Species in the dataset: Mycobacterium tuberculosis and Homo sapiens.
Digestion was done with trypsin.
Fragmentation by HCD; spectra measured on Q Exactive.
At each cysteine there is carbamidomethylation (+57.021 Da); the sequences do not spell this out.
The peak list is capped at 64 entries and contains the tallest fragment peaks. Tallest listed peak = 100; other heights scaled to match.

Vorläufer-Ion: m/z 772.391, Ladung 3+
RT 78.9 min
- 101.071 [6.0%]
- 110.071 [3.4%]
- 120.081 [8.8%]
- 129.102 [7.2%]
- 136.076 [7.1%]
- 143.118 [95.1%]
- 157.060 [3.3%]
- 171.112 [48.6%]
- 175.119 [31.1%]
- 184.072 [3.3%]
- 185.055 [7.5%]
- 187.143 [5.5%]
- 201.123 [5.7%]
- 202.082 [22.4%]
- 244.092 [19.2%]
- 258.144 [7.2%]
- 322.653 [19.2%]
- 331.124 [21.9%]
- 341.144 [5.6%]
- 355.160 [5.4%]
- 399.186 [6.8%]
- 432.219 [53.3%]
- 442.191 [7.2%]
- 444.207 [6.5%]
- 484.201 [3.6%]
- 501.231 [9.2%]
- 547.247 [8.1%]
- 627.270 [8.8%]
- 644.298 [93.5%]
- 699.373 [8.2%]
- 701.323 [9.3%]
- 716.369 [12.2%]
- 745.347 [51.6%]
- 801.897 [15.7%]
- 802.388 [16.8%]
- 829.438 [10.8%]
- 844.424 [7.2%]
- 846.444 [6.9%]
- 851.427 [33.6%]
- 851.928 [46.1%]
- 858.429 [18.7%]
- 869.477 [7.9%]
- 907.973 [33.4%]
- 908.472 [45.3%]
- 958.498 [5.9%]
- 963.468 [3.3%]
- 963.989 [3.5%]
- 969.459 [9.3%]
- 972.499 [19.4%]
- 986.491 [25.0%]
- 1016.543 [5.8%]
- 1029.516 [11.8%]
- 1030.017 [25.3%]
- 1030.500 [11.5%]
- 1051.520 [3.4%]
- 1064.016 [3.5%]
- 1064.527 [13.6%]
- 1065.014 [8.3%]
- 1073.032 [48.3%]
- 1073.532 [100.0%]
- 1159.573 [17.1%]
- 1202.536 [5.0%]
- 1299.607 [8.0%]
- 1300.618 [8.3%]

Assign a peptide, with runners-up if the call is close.
AVSNEIVRFPTDQLTPDQER, 0.99

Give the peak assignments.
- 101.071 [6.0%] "imm Q"
- 110.071 [3.4%] "unassigned"
- 120.081 [8.8%] "imm F"
- 129.102 [7.2%] "unassigned"
- 136.076 [7.1%] "unassigned"
- 143.118 [95.1%] "a2"
- 157.060 [3.3%] "unassigned"
- 171.112 [48.6%] "b2"
- 175.119 [31.1%] "y1"
- 184.072 [3.3%] "int. SN-H2O"
- 185.055 [7.5%] "unassigned"
- 187.143 [5.5%] "unassigned"
- 201.123 [5.7%] "unassigned"
- 202.082 [22.4%] "int. SN"
- 244.092 [19.2%] "int. NE"
- 258.144 [7.2%] "b3"
- 322.653 [19.2%] "y5^2"
- 331.124 [21.9%] "int. SNE"
- 341.144 [5.6%] "int. PDQ"
- 355.160 [5.4%] "b4-NH3"
- 399.186 [6.8%] "unassigned"
- 432.219 [53.3%] "y3"
- 442.191 [7.2%] "int. PTDQ"
- 444.207 [6.5%] "int. SNEI"
- 484.201 [3.6%] "b5-NH3"
- 501.231 [9.2%] "b5"
- 547.247 [8.1%] "y4"
- 627.270 [8.8%] "y5-NH3"
- 644.298 [93.5%] "y5"
- 699.373 [8.2%] "unassigned"
- 701.323 [9.3%] "unassigned"
- 716.369 [12.2%] "unassigned"
- 745.347 [51.6%] "y6"
- 801.897 [15.7%] "y13^2"
- 802.388 [16.8%] "unassigned"
- 829.438 [10.8%] "unassigned"
- 844.424 [7.2%] "unassigned"
- 846.444 [6.9%] "unassigned"
- 851.427 [33.6%] "y14^2"
- 851.928 [46.1%] "y14^2+i"
- 858.429 [18.7%] "y7"
- 869.477 [7.9%] "b8"
- 907.973 [33.4%] "y15^2"
- 908.472 [45.3%] "y15^2+i"
- 958.498 [5.9%] "unassigned"
- 963.468 [3.3%] "unassigned"
- 963.989 [3.5%] "y16-NH3^2"
- 969.459 [9.3%] "y8-NH3"
- 972.499 [19.4%] "y16^2"
- 986.491 [25.0%] "y8"
- 1016.543 [5.8%] "b9"
- 1029.516 [11.8%] "y17^2"
- 1030.017 [25.3%] "y17^2+i"
- 1030.500 [11.5%] "unassigned"
- 1051.520 [3.4%] "unassigned"
- 1064.016 [3.5%] "y18-H2O^2"
- 1064.527 [13.6%] "y18-NH3^2"
- 1065.014 [8.3%] "unassigned"
- 1073.032 [48.3%] "y18^2"
- 1073.532 [100.0%] "y18^2+i"
- 1159.573 [17.1%] "unassigned"
- 1202.536 [5.0%] "unassigned"
- 1299.607 [8.0%] "y11"
- 1300.618 [8.3%] "y11+i"

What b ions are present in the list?
b2, b3, b5, b8 and b9.

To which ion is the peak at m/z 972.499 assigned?
At m/z 972.499: y16^2, corresponding to the last 16 residues (EIVRFPTDQLTPDQER), charge 2+.

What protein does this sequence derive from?
Myeloperoxidase (MPO, P05164, Homo sapiens), residues 229 to 248.